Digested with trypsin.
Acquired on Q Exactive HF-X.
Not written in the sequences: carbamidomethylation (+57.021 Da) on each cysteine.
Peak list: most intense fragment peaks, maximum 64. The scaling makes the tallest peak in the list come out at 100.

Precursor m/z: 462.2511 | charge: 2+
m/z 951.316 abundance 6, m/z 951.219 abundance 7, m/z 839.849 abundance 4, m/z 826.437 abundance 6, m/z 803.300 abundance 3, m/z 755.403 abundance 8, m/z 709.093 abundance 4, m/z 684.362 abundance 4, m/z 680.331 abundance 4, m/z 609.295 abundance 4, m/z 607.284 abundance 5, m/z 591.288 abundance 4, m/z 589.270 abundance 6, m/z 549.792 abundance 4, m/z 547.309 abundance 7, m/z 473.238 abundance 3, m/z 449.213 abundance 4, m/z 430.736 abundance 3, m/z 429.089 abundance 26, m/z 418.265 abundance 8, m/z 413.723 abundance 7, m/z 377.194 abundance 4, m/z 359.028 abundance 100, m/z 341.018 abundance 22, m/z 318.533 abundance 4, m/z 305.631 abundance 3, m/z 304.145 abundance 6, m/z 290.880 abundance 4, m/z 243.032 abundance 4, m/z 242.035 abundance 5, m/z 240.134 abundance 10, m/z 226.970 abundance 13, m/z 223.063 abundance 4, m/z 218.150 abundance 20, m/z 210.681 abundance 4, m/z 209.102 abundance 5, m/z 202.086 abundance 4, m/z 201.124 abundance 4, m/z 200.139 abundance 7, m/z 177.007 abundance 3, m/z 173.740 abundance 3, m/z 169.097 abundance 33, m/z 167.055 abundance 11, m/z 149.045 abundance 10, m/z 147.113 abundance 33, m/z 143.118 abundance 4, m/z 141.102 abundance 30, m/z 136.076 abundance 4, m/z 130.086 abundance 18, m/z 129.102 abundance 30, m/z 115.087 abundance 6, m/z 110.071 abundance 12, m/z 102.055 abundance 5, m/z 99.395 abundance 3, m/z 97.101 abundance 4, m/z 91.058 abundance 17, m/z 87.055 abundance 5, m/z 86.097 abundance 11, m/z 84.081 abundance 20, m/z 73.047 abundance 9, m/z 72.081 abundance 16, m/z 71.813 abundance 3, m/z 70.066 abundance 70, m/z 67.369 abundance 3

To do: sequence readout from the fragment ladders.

The precursor ion (m/z 462.2511, charge 2+) has a neutral mass of 922.488 Da.

The y series is read from the C-terminus and starts from water plus a proton (19.018):
y1 147.113: +128.095 = K
y2 218.150: +71.037 = A
y4 418.265: +200.115 = a gap, perhaps L/I + S, or T + V
y5 547.309: +129.044 = E
y6 684.362: +137.053 = H
y7 755.403: +71.041 = A
y8 826.437: +71.034 = A
The whole peptide (MH+) lies 97.06 above the last y ion, matching P

b series from the N-terminal end, starting value H+ (1.007):
b2 169.097: +168.090 = a gap, perhaps A + P
b3 240.134: +71.037 = A
b4 377.194: +137.060 = H
b6 607.284: +230.090 = a gap, perhaps E + T, or M + V
Subtract the last b ion from the whole peptide (MH+, less water): 298.20 = a gap, not read here

Joining the ladders at b 607.284 and y 418.265: 101.05 = T
Joining the ladders at b 607.284 and y 218.150: 99.07 = V

The spectrum is assigned to PAAHETVAK, calculated mass 922.487 Da.

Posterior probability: 0.99
Peak annotations: 147.113 = y1; 218.150 = y2; 418.265 = y4; 547.309 = y5; 684.362 = y6; 755.403 = y7; 826.437 = y8; 413.723 = y8++; 169.097 = b2; 240.134 = b3; 377.194 = b4; 607.284 = b6; 304.145 = b6++; 129.102 = y1-H2O; 130.086 = y1-NH3; 200.139 = y2-H2O; 201.124 = y2-NH3; 589.270 = b6-H2O; 141.102 = a2; 209.102 = AH internal; 70.066 = immonium P; 72.081 = immonium V; 84.081 = immonium K-NH3; 102.055 = immonium E; 110.071 = immonium H